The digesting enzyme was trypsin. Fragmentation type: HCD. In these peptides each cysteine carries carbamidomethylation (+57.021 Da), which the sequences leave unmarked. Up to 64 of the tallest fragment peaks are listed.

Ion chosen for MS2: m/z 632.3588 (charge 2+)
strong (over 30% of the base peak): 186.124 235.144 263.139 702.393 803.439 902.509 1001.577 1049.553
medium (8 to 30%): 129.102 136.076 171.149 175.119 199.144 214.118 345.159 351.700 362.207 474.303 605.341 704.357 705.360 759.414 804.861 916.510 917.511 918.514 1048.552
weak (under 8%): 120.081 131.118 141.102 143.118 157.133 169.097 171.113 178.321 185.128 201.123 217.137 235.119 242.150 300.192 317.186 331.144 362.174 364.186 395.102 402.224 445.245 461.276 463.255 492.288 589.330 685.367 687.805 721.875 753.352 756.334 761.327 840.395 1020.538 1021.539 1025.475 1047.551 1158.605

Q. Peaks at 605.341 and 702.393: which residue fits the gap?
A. Observed 97.052, residue mass 97.053, matched to proline (P).

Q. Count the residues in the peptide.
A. 11 residues in total.

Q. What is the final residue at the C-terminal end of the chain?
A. Arginine (R)

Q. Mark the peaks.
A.
- 136.076: Imm-Y
- 143.118: int GI-CO
- 171.113: int GI
- 171.149: int VV-CO
- 175.119: y(1)
- 199.144: int VV
- 201.123: int VT
- 235.144: a(2)
- 263.139: b(2)
- 300.192: int VVT
- 351.700: y(6)++
- 362.207: b(3)
- 402.224: y(7)++
- 461.276: b(4)
- 492.288: y(9)-H2O++
- 605.341: y(5)
- 685.367: y(6)-NH3
- 702.393: y(6)
- 803.439: y(7)
- 902.509: y(8)
- 1001.577: y(9)

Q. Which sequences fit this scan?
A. YVVVTPPYGIR
Estimated confidence: 99%
Further peaks fit a co-eluting peptide: NVMLVDDSIVR (2+, m/z 630.84): b(2) 214.118, b(3) 345.159, y(4) 474.303, y(5) 589.330, y(6) 704.357, y(8) 916.510, y(9) 1047.551